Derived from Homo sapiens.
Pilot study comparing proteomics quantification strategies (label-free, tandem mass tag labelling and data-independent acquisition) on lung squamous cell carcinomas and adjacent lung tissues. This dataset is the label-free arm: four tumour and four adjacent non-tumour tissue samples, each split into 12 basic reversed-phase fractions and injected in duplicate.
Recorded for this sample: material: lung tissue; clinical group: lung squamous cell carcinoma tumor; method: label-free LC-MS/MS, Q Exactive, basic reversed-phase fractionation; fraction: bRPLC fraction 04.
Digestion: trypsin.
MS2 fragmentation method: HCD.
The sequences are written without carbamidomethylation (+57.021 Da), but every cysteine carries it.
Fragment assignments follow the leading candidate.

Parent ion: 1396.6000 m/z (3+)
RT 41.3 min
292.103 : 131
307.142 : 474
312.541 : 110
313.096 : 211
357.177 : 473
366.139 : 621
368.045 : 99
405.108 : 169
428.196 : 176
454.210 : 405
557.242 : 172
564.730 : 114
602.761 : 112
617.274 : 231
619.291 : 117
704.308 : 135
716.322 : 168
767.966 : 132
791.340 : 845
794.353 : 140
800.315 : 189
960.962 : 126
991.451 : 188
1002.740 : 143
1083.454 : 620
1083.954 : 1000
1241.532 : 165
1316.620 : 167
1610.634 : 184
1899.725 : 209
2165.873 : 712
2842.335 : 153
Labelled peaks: 307.142 is y2+, 454.210 is y3+, 617.274 is y4+, 704.308 is y5+, 791.340 is y6+, 991.451 is y8+, 2165.873 is y19+, 1083.454 is y19++, 357.177 is b3+, 1316.620 is b11+, 716.322 is b12++, 405.108 is CED internal, 428.196 is PGIC internal, 1083.954 is y19++ isotope
Likeliest peptide: LNEVSQKCEDIDECSTIPGICEGGECTNTVSSYFCK selected as M+1
Estimated probability: 80%
Also possible: LNEVSQKCEDIDECSTIPGICEGGECTN[+0.9840]TVSSYFCK [5%]
Protein: Fibrillin-1 (FBN1, P35555); Species: Homo sapiens; Observed mass: 4186.778 Da (M+1 peak)